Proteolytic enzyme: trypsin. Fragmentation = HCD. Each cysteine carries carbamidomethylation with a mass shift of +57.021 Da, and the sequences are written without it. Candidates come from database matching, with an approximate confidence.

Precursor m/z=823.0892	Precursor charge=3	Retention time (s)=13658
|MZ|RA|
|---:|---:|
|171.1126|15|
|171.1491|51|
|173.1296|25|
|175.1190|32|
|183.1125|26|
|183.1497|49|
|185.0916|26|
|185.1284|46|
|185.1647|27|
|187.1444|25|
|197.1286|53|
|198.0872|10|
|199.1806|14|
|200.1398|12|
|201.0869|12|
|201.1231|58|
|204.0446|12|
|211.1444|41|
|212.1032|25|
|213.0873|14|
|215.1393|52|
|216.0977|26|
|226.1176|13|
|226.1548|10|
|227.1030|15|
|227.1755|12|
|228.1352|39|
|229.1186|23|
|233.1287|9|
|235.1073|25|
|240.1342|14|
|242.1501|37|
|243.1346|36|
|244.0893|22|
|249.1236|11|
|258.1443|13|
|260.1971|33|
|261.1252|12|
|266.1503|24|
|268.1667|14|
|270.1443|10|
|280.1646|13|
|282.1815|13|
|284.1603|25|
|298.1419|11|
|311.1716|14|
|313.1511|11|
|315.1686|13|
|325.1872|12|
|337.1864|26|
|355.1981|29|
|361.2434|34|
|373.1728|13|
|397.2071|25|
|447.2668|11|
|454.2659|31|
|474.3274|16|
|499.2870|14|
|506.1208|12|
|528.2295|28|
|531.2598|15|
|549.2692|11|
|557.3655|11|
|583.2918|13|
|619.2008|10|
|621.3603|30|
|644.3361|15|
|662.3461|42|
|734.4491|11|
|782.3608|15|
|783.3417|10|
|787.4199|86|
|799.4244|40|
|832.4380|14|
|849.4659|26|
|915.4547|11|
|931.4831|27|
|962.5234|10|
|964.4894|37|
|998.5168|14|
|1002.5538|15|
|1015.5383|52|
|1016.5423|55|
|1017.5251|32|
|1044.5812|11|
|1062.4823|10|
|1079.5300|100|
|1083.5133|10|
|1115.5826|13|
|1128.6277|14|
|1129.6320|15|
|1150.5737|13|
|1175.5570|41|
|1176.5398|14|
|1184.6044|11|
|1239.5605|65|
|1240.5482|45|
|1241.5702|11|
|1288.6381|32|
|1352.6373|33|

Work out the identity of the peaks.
{"y2 +IK": 260.1971, "y3 +T": 361.2434, "y4 +L": 474.3274, "y5 +M[+15.9949]": 621.3603, "y6 +I": 734.4491, "y7 +D": 849.4659, "y8 +D": 964.4894, "y9 +D": 1079.5300, "y10 +C": 1239.5605, "y11 +L": 1352.6373, "b2 +AL": 185.1284, "b6": 499.2870, "b7 +Y": 662.3461, "b11": 1016.5423, "y5-CH4SO": 557.3655, "y7-NH3": 832.4380, "y9-NH3": 1062.4823, "y9-H2O^2+": 531.2598, "y10-CH4SO": 1175.5570, "y11-CH4SO": 1288.6381, "b4-H2O": 311.1716, "b7-H2O": 644.3361, "b11-H2O": 998.5168, "internal GGL": 228.1352, "internal LSG-H2O": 240.1342, "internal LSG": 258.1443, "internal PVS-H2O": 266.1503, "internal PVS": 284.1603, "internal LSGG": 315.1686, "internal PVSA": 355.1981, "internal PVSAV": 454.2659, "internal CDDD": 506.1208}

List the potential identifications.
1. ALSGGLYPVSAVLCDDDIM[+15.9949]LTIK (99%)